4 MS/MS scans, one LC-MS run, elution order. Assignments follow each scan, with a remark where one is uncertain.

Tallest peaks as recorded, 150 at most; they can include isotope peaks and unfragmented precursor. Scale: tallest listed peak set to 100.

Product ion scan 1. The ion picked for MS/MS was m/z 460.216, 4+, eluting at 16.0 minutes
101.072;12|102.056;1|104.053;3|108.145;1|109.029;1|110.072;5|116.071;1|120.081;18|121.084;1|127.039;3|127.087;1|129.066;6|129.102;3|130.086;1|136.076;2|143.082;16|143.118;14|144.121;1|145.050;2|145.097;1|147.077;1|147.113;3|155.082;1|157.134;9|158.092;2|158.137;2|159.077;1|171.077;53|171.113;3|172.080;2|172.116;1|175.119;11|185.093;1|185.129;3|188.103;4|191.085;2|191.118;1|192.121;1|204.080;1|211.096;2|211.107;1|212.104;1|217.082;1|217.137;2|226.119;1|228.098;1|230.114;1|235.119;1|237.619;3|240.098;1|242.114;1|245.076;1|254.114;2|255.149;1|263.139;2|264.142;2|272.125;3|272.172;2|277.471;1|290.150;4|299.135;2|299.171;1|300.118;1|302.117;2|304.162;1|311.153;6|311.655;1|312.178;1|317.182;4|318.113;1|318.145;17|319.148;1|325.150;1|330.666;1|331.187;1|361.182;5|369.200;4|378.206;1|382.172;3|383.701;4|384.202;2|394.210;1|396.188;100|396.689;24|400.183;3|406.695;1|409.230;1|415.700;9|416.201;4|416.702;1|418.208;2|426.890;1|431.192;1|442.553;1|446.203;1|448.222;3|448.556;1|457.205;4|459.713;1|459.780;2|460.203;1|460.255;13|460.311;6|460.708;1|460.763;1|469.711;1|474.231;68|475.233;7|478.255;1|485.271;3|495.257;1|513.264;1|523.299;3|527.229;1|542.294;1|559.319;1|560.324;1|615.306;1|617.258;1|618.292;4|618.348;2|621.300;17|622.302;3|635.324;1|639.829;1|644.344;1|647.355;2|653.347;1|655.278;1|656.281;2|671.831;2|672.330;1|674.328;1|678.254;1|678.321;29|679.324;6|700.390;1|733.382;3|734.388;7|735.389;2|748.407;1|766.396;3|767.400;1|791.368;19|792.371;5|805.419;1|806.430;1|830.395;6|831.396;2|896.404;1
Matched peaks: 175.119 y1+ +R; 304.162 y2+ +E; 361.182 y3+ +G; 474.231 y4+ +P[+15.9949]; 237.619 y4++; 644.344 y6+ +GL; 300.118 b3+ +GEP[+15.9949]; 158.092 y1-NH3+; 457.205 y4-NH3+; 617.258 b13-H2O++; 159.077 a2+; 272.125 a3+; 101.072 imm Q; 102.056 imm E; 475.233 y4+ isotope
First choice: GEP[+15.9949]GPRGQDGNP[+15.9949]GLP[+15.9949]GER (confidence 35%)

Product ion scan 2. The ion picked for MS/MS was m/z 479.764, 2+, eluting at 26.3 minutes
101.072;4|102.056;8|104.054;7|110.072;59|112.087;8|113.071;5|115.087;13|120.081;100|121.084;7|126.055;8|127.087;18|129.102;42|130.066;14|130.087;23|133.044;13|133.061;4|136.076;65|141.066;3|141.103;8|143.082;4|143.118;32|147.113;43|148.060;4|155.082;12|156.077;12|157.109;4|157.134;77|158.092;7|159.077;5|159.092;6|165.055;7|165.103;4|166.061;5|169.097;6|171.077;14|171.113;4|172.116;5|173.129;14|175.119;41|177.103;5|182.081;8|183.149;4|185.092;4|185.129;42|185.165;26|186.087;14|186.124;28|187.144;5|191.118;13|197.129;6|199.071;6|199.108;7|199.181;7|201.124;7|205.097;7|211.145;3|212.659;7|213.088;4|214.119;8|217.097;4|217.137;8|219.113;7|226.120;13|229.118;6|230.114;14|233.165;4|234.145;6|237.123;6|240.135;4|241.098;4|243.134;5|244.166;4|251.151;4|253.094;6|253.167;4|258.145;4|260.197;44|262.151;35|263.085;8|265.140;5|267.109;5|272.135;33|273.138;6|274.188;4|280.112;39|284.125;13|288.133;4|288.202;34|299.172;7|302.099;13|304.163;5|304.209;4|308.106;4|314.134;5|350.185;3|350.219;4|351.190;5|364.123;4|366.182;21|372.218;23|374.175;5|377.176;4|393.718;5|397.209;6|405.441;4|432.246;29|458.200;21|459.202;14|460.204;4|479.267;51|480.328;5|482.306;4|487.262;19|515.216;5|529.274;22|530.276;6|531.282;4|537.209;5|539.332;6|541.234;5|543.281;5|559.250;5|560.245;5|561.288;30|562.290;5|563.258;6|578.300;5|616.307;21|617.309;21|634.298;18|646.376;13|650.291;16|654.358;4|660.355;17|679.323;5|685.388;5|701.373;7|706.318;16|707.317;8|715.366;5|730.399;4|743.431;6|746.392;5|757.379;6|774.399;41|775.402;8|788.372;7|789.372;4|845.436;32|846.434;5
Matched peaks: 147.113 y1+ +K; 260.197 y2+ +L; 432.246 y4+ +GD; 561.288 y5+ +E; 660.355 y6+ +V; 774.399 y7+ +N; 845.436 y8+ +A; 185.129 b2+ +LA; 299.172 b3+ +N; 129.102 y1-H2O+; 130.087 y1-NH3+; 543.281 y5-H2O+; 757.379 y7-NH3+; 157.134 a2+; 302.099 int. EGD; 102.056 imm E; 562.290 y5+ isotope; 775.402 y7+ isotope; 846.434 y8+ isotope
First choice: LANVEGDLK (confidence 99%)
Modifications: none
Chemical formula: C41H71N11O15
Peptide ends: one end was not made by the enzyme

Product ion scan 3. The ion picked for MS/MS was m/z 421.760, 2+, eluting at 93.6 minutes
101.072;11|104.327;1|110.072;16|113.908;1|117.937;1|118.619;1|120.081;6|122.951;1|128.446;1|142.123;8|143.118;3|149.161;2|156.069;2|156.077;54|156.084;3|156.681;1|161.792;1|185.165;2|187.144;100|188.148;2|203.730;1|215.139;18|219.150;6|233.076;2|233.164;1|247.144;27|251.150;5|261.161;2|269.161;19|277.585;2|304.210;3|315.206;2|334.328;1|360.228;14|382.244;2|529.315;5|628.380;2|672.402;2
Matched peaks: 156.077 y1+ +H; 269.161 y2+ +I; 382.244 y3+ +I; 529.315 y4+ +F; 628.380 y5+ +V; 215.139 b2+ +TI; 251.150 y2-H2O+; 187.144 a2+; 219.150 int. VF-CO; 233.164 int. FI-CO; 247.144 int. VF; 261.161 int. FI; 360.228 int. IVF; 110.072 imm H; 120.081 imm F; 188.148 a2+ isotope
First choice: TIVFIIH (confidence 99%)
Modifications: none
Chemical formula: C42H67N9O9
Peptide ends: one end was not made by the enzyme

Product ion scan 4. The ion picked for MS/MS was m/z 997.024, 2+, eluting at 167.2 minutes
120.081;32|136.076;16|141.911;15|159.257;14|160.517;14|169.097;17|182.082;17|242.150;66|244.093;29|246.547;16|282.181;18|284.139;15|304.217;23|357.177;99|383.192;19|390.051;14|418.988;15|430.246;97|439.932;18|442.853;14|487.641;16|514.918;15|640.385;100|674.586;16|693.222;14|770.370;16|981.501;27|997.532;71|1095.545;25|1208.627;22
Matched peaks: 430.246 y3+ +PWK; 640.385 y5+ +PL; 981.501 y8+ +PED; 1095.545 y9+ +N; 1208.627 y10+ +L; 242.150 b2+ +LQ; 357.177 b3+ +D; 169.097 int. PA; 244.093 int. QD; 282.181 int. PAL; 284.139 int. PW; 120.081 imm F
First choice: LQDFPALLNPEDPLPWK (confidence 90%)
Modifications: none
Chemical formula: C95H141N21O26
Peptide ends: one end was not made by the enzyme

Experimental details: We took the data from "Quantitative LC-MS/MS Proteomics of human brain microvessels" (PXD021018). The material is from Homo sapiens. Sample conditions: material: brain microvessels; extract: tryptic peptides (FASP). The proteins underwent trypsin digestion. Mass spectrometer: Q Exactive HF. Fragmentation method: HCD.